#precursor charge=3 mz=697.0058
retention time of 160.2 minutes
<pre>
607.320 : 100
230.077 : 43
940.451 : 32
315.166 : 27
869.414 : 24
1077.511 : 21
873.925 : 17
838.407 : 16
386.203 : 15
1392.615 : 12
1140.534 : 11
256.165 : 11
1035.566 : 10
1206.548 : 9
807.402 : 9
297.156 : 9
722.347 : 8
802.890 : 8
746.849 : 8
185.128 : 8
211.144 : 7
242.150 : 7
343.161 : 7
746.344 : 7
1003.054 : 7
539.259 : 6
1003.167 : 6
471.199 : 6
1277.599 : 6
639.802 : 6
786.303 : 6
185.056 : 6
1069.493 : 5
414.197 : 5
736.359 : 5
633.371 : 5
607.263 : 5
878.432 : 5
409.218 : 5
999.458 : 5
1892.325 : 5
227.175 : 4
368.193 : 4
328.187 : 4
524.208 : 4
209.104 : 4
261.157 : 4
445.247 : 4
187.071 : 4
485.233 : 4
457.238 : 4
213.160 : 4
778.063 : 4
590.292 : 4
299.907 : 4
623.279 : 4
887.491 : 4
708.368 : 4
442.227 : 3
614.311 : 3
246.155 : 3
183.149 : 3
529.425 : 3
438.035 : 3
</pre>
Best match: N[Deamidated]GGIAALVDAEHAFDPTYAR (very likely, 95%)
Modifications: deamidation on N1; Elemental formula: C92H137N25O31; Error: +2.1 ppm; Matched intensity: 72%; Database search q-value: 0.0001; Organism: Chlorobaculum tepidum; Observed mass: 2087.996 Da; Order not fixed by the main ion series: N1-G3, P16-T17, A19-R20
Interpreted peaks: int. IA 185.13, int. DA 187.07, int. HA 209.10, int. LV 213.16, b3+ 230.08, int. GIA 242.15, y2+ 246.16, int. IAA 256.17, a4+ 315.17, int. LVD 328.19, b4+ 343.16, a5+ 386.20, y3+ 409.22, b5+ 414.20, a6+ 457.24, int. HAFD 471.20, b6+ 485.23, y9++ 539.26, y5-NH3+ 590.29, y5+ 607.32, y6+ 722.35, y13++ 746.34, y13++ 13C 746.85, y14++ 802.89, y15++ 838.41, y7+ 869.41, y16++ 873.93, y8+ 940.45, y9+ 1077.51, y10+ 1206.55, y11+ 1277.60, y12+ 1392.62

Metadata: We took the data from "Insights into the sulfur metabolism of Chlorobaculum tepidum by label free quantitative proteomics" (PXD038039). Taxonomy: Chlorobaculum tepidum TLS. Label-free proteomics of the green sulfur bacterium Chlorobaculum tepidum at different metabolic states: sulfur production (10 h), start (20 h) and end (40 h) of sulfur consumption after incubation. Whole cell lysates and purified extracellular sulfur globules were analysed. Cleavage enzyme: trypsin. The peptide ions were fragmented by HCD.